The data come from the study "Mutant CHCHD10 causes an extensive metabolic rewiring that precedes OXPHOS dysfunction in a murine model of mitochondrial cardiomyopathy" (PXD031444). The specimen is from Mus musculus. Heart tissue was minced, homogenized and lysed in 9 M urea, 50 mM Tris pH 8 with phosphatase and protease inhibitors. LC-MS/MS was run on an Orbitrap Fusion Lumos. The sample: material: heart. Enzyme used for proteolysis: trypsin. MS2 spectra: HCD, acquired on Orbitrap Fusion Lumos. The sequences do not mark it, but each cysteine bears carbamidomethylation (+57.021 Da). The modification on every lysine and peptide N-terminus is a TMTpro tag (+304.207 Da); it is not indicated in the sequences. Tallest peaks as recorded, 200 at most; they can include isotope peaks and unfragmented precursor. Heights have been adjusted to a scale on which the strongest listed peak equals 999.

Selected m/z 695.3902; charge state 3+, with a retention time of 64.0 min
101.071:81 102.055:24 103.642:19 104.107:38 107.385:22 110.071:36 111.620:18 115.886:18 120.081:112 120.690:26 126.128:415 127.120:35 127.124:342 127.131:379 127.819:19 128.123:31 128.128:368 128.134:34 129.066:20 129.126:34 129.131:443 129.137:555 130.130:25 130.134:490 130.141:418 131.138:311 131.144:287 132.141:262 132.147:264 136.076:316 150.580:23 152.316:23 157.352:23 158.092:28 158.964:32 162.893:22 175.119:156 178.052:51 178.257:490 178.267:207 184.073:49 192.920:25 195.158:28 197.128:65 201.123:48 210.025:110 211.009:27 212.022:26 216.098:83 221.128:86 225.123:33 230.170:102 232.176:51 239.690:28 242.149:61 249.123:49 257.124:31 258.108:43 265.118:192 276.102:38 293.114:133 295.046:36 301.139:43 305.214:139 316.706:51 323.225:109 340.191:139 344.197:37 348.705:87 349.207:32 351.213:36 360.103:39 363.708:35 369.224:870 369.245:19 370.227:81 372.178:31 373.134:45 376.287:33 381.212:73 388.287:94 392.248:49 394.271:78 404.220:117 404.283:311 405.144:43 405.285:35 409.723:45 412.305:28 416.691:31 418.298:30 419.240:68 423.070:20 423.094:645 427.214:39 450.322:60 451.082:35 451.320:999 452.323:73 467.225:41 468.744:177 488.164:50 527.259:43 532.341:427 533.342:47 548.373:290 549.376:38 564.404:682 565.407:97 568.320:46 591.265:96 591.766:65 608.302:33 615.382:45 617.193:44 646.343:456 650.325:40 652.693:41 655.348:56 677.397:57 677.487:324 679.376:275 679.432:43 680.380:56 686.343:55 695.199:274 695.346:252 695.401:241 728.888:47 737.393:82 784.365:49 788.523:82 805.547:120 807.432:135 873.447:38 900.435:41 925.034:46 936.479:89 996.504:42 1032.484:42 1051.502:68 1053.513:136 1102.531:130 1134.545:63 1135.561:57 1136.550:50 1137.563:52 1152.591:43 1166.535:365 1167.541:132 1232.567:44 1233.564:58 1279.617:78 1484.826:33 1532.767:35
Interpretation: VQM[+15.9949]QEDDIQLLK
Reliability: secure
Modifications: oxidation on M3 | Error: +0.4 ppm | Backbone bonds with an ion: 11 of 11 | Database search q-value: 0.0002 | From protein: Echinoderm microtubule-associated protein-like 1 (Eml1, Q05BC3) | Taxon: Mus musculus | Observed mass: 2083.149 Da
Ions assigned: 101.071 imm Q, 102.055 imm E, 126.128 reporter, 127.120 reporter, 127.124 reporter, 127.131 reporter, 128.123 reporter, 128.128 reporter, 128.134 reporter, 129.126 reporter, 129.131 reporter, 129.137 reporter, 130.130 reporter, 130.134 reporter, 130.141 reporter, 131.138 reporter, 131.144 reporter, 132.141 reporter, 132.147 reporter, 305.214 intact tag, 360.103 EDD internal, 373.134 QED internal, 376.287 a1, 404.283 b1, 405.144 M[+15.9949]QE internal, 405.285 b1+i, 451.320 y1, 452.323 y1+i, 488.164 QEDD internal, 532.341 b2, 533.342 b2+i, 564.404 y2, 565.407 y2+i, 615.382 b3-CH4SO, 677.487 y3, 679.376 b3, 680.380 b3+i, 788.523 y4-NH3, 805.547 y4, 807.432 b4, 936.479 b5, 1051.502 b6, 1102.531 b7-CH4SO, 1166.535 b7, 1167.541 b7+i, 1279.617 b8